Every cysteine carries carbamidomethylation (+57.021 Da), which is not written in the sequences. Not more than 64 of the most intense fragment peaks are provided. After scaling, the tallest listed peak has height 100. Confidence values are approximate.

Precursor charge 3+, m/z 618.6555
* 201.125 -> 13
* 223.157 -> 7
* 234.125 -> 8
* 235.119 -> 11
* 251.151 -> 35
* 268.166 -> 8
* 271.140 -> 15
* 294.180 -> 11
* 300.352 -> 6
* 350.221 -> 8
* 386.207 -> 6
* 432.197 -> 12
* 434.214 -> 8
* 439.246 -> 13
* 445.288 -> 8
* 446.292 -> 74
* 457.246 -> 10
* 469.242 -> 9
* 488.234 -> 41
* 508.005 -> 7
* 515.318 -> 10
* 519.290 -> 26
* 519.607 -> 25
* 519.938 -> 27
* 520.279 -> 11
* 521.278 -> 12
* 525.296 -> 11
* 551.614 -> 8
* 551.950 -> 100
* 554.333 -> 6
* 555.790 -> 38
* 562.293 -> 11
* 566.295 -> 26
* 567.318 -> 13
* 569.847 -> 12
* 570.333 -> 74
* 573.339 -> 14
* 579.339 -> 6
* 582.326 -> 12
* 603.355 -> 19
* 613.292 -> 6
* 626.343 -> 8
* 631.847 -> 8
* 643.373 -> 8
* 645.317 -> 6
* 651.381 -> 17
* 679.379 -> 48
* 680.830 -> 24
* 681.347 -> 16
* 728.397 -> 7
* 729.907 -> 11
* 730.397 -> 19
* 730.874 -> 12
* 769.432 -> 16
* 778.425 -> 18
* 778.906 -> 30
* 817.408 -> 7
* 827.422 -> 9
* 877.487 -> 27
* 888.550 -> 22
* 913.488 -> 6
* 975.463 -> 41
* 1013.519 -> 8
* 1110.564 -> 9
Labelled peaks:
- y4, 446.292
- y5, 613.292
- y8, 975.463
- y8++, 488.234
- y12++, 645.317
- y13++, 680.830
- y15++, 778.906
- y16++, 827.422
- y16+++, 551.950
- b2, 201.125
- y5-H3PO4, 515.318
- y6-H3PO4, 643.373
- y8-H3PO4, 877.487
- y8-H3PO4++, 439.246
- y13-H3PO4++, 631.847
- y15-H3PO4++, 729.907
- y16-H3PO4++, 778.425
- int PVA, 268.166
- int PPV, 294.180
- int PVASGG, 469.242
Sequence: LSPPVASGGIPHQS(+79.97)PPTK(+4.03) 90%
Modifications: phosphorylation on S14 and a SILAC label on K18
Elemental formula: C79H125[2H]4N22O27P
Monoisotopic mass: 1852.9386 Da
Share of listed intensity explained: 40%
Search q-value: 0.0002
From protein: Msx2-interacting protein (SPEN, Q96T58)
Stretches of unproven order: L1-S2, P4-V5, S7-I10, P11-Q13, P15-K18

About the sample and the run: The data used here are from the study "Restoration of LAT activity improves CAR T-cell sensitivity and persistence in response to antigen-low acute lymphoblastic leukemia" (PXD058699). The sample comes from Homo sapiens. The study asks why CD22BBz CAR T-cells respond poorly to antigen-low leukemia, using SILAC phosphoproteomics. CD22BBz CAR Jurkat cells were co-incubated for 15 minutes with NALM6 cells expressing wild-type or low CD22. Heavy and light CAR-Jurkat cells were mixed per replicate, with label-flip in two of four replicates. Conditions of this sample: strain: Jurkat (CD22BBz CAR clone) co-incubated with NALM6; material: cells; time: 15 min co-incubation; extract: phosphopeptides (TiO2 and Fe-NTA enrichment); fraction: high pH fraction 11. Peptides were produced with trypsin as the protease. Which instrument and fragmentation? Q Exactive HF-X and HCD.